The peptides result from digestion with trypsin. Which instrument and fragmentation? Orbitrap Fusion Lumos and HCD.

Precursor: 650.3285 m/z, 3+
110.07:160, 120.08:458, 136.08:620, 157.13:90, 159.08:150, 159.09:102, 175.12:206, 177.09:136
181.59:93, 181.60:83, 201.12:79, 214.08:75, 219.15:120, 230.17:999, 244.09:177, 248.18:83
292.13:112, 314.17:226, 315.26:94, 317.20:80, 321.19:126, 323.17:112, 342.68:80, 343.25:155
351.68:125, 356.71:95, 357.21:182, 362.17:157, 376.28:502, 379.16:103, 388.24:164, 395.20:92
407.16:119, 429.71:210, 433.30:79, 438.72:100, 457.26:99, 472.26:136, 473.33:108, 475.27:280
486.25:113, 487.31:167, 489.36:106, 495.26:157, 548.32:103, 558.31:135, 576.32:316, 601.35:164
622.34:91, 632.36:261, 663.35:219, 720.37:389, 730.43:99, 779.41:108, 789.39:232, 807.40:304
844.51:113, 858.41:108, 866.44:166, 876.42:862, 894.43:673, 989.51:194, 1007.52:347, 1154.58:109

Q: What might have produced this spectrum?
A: (+229.16)-SASTSGSSIFVDAGYLAS
Est. probability: 99%

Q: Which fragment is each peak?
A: 120.08 [imm(F)], 136.08 [imm(Y)], 159.08 [y2-H2O], 177.09 [y2], 201.12 [int SI], 230.17 [intact tag], 244.09 [int DAG], 292.13 [int AGY], 317.20 [b1], 362.17 [int FVD], 388.24 [b2], 407.16 [int DAGY], 457.26 [b3-H2O], 475.27 [b3], 548.32 [a4], 558.31 [b4-H2O], 576.32 [b4], 663.35 [b5], 720.37 [b6], 779.41 [a7], 789.39 [b7-H2O], 807.40 [b7], 866.44 [a8], 876.42 [b8-H2O], 894.43 [b8], 989.51 [b9-H2O], 1007.52 [b9], 1154.58 [b10]

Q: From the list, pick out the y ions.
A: y2.

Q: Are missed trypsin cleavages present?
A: Zero missed sites.

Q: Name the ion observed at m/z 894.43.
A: The ion b8 accounts for m/z 894.43: the first 8 residues (SASTSGSS), charge 1+.

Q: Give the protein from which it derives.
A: Carbonyl reductase [NADPH] 2 (CBR2, Q29529), residues 227 to 244 (not unique: other genes encoding it, 3).